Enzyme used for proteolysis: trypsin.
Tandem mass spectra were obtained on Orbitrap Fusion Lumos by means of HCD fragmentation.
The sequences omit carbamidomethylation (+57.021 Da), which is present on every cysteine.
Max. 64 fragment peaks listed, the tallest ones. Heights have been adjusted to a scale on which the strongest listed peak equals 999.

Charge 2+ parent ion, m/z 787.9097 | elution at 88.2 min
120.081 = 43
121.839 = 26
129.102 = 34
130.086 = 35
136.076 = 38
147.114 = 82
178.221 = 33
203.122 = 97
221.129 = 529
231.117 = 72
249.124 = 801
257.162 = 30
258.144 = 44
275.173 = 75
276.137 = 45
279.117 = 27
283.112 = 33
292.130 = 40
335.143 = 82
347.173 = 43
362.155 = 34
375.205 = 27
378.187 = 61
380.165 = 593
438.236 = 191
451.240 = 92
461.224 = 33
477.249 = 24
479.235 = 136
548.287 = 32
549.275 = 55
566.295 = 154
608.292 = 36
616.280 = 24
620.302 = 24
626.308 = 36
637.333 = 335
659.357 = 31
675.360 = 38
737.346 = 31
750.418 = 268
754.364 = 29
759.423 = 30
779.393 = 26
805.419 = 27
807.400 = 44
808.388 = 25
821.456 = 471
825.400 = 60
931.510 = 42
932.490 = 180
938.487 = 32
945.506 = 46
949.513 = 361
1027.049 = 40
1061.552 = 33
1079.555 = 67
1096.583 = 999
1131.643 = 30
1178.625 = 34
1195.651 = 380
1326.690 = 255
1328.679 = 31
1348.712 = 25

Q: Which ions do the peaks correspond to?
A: 147.11 is y1 | 275.17 is y2 | 438.24 is y3 | 566.30 is y4 | 637.33 is y5 | 750.42 is y6 | 821.46 is y7 | 949.51 is y8 | 1096.58 is y9 | 1195.65 is y10 | 1326.69 is y11 | 249.12 is b2 | 380.17 is b3 | 479.24 is b4 | 626.31 is b5 | 754.36 is b6 | 825.40 is b7 | 938.49 is b8 | 129.10 is y1-H2O | 130.09 is y1-NH3 | 257.16 is y2-H2O | 258.14 is y2-NH3 | 548.29 is y4-H2O | 620.30 is y5-NH3 | 932.49 is y8-NH3 | 1079.56 is y9-NH3 | 1178.63 is y10-NH3 | 231.12 is b2-H2O | 362.16 is b3-H2O | 461.22 is b4-H2O | 608.29 is b5-H2O | 221.13 is a2 | 451.24 is a4 | 779.39 is precursor-NH3^2 | 276.14 is FQ internal | 279.12 is FM internal | 292.13 is QY internal | 347.17 is FQA internal | 375.21 is VFQ internal | 378.19 is FMV internal | 120.08 is immonium F | 136.08 is immonium Y

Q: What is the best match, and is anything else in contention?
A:
#1 TFMVFQALAQYQK: 0.99

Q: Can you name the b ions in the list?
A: b2, b3, b4, b5, b6, b7 and b8.